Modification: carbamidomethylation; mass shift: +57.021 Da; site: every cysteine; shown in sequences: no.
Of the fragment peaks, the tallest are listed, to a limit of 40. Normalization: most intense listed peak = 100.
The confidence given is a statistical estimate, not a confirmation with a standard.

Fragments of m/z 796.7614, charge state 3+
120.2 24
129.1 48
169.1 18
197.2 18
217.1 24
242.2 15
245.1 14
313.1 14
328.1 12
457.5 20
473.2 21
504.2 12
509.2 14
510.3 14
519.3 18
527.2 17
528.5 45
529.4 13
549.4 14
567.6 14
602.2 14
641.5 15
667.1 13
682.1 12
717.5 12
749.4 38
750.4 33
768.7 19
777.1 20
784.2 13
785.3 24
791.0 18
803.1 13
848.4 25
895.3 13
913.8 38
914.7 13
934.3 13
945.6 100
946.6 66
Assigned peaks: y5 519.3, y7 +MV 749.4, y8 +V 848.4, y9 +P 945.6, b2 +LK 242.2, y1-H2O 129.1, precursor-H2O 3+ 791.0, imm F 120.2, y9 M+1 946.6
Hits:
1) LKPGSATLPFFGVQPVMVDAEGK	0.90
Modified residues: none
Elemental formula: C110H174N26O31S
Mass error: +2.7 ppm
Intensity explained: 39%
Bonds covered: 5 of 22
Protein's organism: Methylorubrum extorquens
Order not shown by the fragments: L1-K2, P3-Q14, M17-V18, D19-K23

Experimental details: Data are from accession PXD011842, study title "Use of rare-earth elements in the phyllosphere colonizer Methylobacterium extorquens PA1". Species: Methylorubrum extorquens PA1. Sample conditions: strain: PA1; material: bacterial cells; setting: in planta (Arabidopsis thaliana phyllosphere). Enzyme: trypsin. Spectra were recorded on Orbitrap Fusion using HCD fragmentation. Low-resolution MS/MS; allow 0.5 m/z on fragment masses.